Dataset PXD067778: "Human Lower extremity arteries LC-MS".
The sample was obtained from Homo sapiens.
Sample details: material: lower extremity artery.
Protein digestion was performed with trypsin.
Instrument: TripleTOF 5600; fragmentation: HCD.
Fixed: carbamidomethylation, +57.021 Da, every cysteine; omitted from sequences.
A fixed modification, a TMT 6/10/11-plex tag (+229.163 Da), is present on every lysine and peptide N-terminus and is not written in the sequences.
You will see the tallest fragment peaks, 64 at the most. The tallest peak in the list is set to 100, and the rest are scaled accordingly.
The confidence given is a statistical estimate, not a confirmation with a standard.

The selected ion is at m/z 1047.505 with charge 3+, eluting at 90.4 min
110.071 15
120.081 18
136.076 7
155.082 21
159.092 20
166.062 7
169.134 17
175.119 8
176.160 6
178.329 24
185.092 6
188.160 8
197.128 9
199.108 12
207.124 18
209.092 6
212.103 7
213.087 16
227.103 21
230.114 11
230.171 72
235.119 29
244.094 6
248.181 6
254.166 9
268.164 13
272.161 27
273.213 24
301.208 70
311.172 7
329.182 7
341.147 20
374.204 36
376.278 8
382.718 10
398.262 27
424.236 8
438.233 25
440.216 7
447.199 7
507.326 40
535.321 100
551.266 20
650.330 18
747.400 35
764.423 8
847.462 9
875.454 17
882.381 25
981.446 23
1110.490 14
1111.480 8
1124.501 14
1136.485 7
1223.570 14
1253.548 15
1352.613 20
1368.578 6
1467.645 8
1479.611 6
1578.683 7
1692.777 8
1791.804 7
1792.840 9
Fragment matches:
- 535.32: b3
- 230.17: intact tag
- 301.21: b1
- 507.33: a3
- 374.20: b5++
- 747.40: b5
- 235.12: internal PH
- 398.26: b2
- 272.16: y3
- 438.23: b6++
- 273.21: a1
- 981.45: y9
- 227.10: internal PE
- 155.08: internal GP
- 341.15: internal PDQ
- 1352.61: y12
- 159.09: imm. W
- 207.12: internal PH-CO
- 120.08: imm. F
- 875.45: b6
- 169.13: internal PV-CO
- 213.09: internal PD
- 110.07: imm. H
- 1223.57: y11
- 1110.49: y10
- 268.16: b3++
- 199.11: internal TP
- 847.46: a6
- 197.13: internal PV
- 1467.65: y13
- 1578.68: y14-NH3
- 447.20: internal PHPD
- 212.10: internal GPG
- 311.17: y4-H2O
- 329.18: y4
- 440.22: internal PVQD
- 1791.80: y16
- 244.09: internal DQ
- 185.09: internal PD-CO
- 209.09: internal PE-H2O
Sequence: APHPDQPEFTPVQDELEAMELWGPGV with a sodium ion in place of a proton (+21.982 Da); the site is not settled [strong]
Species: Homo sapiens